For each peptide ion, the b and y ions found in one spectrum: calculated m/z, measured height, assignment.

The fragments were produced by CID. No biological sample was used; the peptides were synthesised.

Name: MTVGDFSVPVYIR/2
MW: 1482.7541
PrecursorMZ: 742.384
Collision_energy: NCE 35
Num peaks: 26
233.095 1 b2
288.203 2 y2
332.164 1 b3
389.185 1 b4
417.248 1 y7(2+)
451.266 6 y3
504.212 6 b5
548.295 1 y9(2+)
550.335 1 y4
576.806 1 y10(2+)
626.340 15 y11(2+)
647.388 100 y5
651.281 7 b6
676.864 2 y12(2+)
746.456 4 y6
833.488 32 y7
837.381 16 b8
934.434 1 b9
980.556 18 y8
1033.502 2 b10
1095.583 7 y9
1152.605 18 y10
1196.566 1 b11
1251.673 5 y11
1309.650 1 b12
1352.721 1 y12

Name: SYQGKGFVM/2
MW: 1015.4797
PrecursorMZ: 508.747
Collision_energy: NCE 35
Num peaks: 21
150.058 15 y1
249.127 19 y2
251.103 33 b2
291.159 1 y5(2+)
311.153 3 b6(2+)
379.161 19 b3
383.699 37 y7(2+)
384.687 5 b7(2+)
396.195 6 y3
434.222 24 b8(2+)
436.183 5 b4
453.217 20 y4
465.231 11 y8(2+)
564.278 9 b5
581.312 3 y5
621.299 3 b6
638.333 62 y6
766.392 68 y7
768.367 29 b7
867.436 100 b8
929.455 1 y8

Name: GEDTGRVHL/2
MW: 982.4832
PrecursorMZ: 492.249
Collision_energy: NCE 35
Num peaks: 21
187.071 7 b2
262.669 1 y4(2+)
269.161 11 y2
291.180 1 y5(2+)
302.098 5 b3
341.703 34 y6(2+)
358.172 1 b7(2+)
368.229 2 y3
399.217 33 y7(2+)
403.146 5 b4
426.702 100 b8(2+)
460.167 5 b5
463.738 6 y8(2+)
524.330 1 y4
581.352 14 y5
616.269 6 b6
682.399 12 y6
715.337 18 b7
797.426 15 y7
852.396 4 b8
926.469 1 y8

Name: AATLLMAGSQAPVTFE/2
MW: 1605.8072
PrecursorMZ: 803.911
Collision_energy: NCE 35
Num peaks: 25
244.129 1 b3
295.129 21 y2
357.213 4 b4
396.177 23 y3
470.297 17 b5
495.245 3 y4
592.298 94 y5
601.338 43 b6
663.335 40 y6
672.375 37 b7
729.396 18 b8
791.393 8 y7
816.428 4 b9
878.425 7 y8
935.447 35 y9
944.487 34 b10
1006.484 64 y10
1015.524 100 b11
1112.577 1 b12
1137.525 25 y11
1211.645 54 b13
1250.609 6 y12
1312.693 36 b14
1363.693 3 y13
1459.761 1 b15